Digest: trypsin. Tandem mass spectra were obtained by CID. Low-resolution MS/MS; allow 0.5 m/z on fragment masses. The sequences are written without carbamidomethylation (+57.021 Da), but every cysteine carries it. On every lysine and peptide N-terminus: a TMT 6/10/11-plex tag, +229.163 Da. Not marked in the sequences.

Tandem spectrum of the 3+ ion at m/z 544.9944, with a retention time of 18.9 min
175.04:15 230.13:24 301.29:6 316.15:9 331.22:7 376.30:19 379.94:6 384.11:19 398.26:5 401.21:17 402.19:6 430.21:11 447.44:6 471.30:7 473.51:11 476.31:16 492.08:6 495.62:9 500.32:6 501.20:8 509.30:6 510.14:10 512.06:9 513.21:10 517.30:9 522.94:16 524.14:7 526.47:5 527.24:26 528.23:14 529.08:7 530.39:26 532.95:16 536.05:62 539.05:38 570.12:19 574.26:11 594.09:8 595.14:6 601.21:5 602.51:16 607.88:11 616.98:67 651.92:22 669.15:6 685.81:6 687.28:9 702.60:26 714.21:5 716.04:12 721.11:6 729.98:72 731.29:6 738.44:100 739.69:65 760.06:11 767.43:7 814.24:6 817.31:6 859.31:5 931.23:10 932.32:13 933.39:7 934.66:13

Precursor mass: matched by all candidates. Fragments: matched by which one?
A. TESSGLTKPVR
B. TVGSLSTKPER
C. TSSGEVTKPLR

B. Matched b and y ions: 5 for A, 14 for B and 6 for C.

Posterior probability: 0.99
Matched peaks: y1+ 175.04; b1+ 331.22; y3-NH3+ 384.11; y3+ 401.21; b2+ or y5++ 430.21; y7++ 530.39; parent-H2O+++ 539.05; b4+ 574.26; y9++ 602.51; b8-H2O++ 607.88; b8++ 616.98; y10++ 651.92; b5+ 687.28; b10++ 729.98; y5+ 859.31